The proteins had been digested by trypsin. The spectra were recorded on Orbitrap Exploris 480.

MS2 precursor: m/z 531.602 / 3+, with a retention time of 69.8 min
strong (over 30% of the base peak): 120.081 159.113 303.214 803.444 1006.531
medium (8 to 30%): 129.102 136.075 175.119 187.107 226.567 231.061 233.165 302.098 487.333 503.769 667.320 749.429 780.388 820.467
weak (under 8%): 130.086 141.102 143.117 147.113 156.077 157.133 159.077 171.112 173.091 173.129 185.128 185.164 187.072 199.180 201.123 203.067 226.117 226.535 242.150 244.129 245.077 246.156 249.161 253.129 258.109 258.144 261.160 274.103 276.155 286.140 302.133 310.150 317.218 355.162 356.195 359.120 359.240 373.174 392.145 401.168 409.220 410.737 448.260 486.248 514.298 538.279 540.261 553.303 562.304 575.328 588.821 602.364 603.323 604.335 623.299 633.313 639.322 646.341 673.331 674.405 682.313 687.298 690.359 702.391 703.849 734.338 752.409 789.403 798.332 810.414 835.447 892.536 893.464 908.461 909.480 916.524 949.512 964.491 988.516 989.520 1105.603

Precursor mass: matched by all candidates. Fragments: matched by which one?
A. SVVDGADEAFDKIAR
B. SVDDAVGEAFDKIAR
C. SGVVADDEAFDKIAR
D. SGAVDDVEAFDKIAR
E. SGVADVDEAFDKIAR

Answer: B

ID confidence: very high, 99%
Peaks accounted for:
175.119 y1
246.156 y2
359.240 y3
487.333 y4
602.364 y5
749.429 y6
820.467 y7
410.737 y7^2
949.512 y8
1006.531 y9
503.769 y9^2
1105.603 y10
553.303 y10^2
588.821 y11^2
646.341 y12^2
703.849 y13^2
187.107 b2
302.133 b3
803.444 y7-NH3
988.516 y9-H2O
159.113 a2
143.117 internal AV-CO
157.133 internal IA-CO
159.077 internal DA-CO
171.112 internal AV
185.128 internal IA
187.072 internal DA
203.067 internal DD-CO
231.061 internal DD
244.129 internal DK
258.109 internal GEA
286.140 internal DAV
302.098 internal DDA
401.168 internal VDDA
120.081 imm(F)
989.520 y9-H2O M+1